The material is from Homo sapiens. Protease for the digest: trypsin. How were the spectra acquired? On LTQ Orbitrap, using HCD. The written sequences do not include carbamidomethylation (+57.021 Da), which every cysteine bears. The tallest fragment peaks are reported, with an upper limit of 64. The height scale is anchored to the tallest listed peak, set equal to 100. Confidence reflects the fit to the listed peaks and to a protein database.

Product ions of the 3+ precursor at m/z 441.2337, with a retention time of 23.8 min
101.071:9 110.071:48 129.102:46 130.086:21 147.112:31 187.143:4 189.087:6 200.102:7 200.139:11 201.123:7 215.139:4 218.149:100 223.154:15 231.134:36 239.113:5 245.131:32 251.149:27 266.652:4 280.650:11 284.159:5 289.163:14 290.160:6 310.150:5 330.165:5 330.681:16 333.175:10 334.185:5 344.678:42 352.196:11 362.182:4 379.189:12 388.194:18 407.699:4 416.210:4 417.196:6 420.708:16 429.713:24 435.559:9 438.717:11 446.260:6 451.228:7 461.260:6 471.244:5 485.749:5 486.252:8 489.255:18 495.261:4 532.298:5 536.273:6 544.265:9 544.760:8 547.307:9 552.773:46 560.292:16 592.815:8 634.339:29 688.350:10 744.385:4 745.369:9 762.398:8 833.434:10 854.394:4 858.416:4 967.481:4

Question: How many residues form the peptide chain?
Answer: 12 amino acid residues.

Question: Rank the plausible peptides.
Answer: HLTHAQSTLDAK (almost certain, 99%)

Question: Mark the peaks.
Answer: {"218.149": "y(2)+", "110.071": "immonium H", "129.102": "y(1)-H2O+", "552.773": "b(10)++", "344.678": "b(6)++", "245.131": "b(4)++", "147.112": "y(1)+", "634.339": "y(6)+", "251.149": "b(2)+", "429.713": "b(8)-H2O++", "130.086": "y(1)-NH3+", "489.255": "b(4)+", "388.194": "b(7)++", "560.292": "b(5)+", "223.154": "a(2)+", "379.189": "b(7)-H2O++", "200.139": "y(2)-H2O+", "280.650": "b(5)++", "438.717": "b(8)++", "352.196": "b(3)+", "833.434": "y(8)+", "688.350": "b(6)+", "333.175": "y(3)+", "435.559": "p-NH3+++", "544.265": "b(10)-NH3++", "745.369": "y(7)-NH3+", "101.071": "immonium Q", "547.307": "y(5)+", "486.252": "b(9)-H2O++", "592.815": "y(11)++", "762.398": "y(7)+", "200.102": "int. AQ", "201.123": "y(2)-NH3+", "446.260": "y(4)+", "417.196": "int. STLD", "461.260": "a(4)+", "189.087": "int. ST", "536.273": "y(10)++", "330.165": "int. TLD", "471.244": "b(4)-H2O+", "239.113": "int. TH", "310.150": "int. THA", "532.298": "a(5)+", "334.185": "b(3)-H2O+", "485.749": "y(9)++", "858.416": "b(8)-H2O+", "495.261": "b(9)++", "744.385": "y(7)-H2O+", "187.143": "int. LT-CO", "215.139": "int. LT"}